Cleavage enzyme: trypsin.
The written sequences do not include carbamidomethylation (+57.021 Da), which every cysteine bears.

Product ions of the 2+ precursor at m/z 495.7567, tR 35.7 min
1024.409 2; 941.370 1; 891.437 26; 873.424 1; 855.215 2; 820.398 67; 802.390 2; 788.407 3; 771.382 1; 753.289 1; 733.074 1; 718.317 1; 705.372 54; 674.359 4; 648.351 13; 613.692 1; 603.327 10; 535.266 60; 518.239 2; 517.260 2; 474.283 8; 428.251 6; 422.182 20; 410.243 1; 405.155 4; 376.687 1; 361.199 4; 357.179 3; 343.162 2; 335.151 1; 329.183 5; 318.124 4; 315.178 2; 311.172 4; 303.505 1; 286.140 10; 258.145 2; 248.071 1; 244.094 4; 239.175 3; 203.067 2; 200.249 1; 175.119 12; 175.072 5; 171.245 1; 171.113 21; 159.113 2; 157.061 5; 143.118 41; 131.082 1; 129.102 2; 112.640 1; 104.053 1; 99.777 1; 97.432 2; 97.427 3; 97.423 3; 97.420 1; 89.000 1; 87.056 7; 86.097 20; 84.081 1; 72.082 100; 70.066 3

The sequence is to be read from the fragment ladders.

A neutral mass of 989.499 Da follows from the precursor at m/z 495.7567 with charge 2+.

y-ion ladder, read starting at the C-terminus, from H2O plus a proton (19.018):
y1 175.119: +156.101 = R
y2 335.151: +160.032 = C(+57.02)
y3 422.182: +87.031 = S
y4 535.266: +113.084 = L/I
y5 648.351: +113.085 = L/I
y6 705.372: +57.021 = G
y7 820.398: +115.026 = D
y8 891.437: +71.039 = A
The whole peptide (MH+) lies 99.07 above the last y ion, matching V

Here is the b series, read from the N-terminus and starting from a proton (1.007):
b2 171.113: +170.106 = a gap (could be A + V, or G + L/I, in either order)
b3 286.140: +115.027 = D
b4 343.162: +57.022 = G

Match: VADGILSCR, calculated mass 989.496 Da. Telling L from I takes more than these masses.

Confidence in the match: confident
Peaks accounted for: 175.119 [y1] | 335.151 [y2] | 422.182 [y3] | 535.266 [y4] | 648.351 [y5] | 705.372 [y6] | 820.398 [y7] | 891.437 [y8] | 171.113 [b2] | 286.140 [b3] | 343.162 [b4] | 318.124 [y2-NH3] | 405.155 [y3-NH3] | 517.260 [y4-H2O] | 518.239 [y4-NH3] | 802.390 [y7-H2O] | 873.424 [y8-H2O] | 143.118 [a2] | 258.145 [a3] | 244.094 [int. ADG] | 248.071 [int. SC] | 357.179 [int. ADGI] | 72.082 [V immonium] | 86.097 [L/I immonium]
Likely co-fragmented peptide: SDNAEIWR [z=2] - 203.067 [b2] | 361.199 [y2] | 474.283 [y3] | 603.327 [y4] | 674.359 [y5] | 788.407 [y6]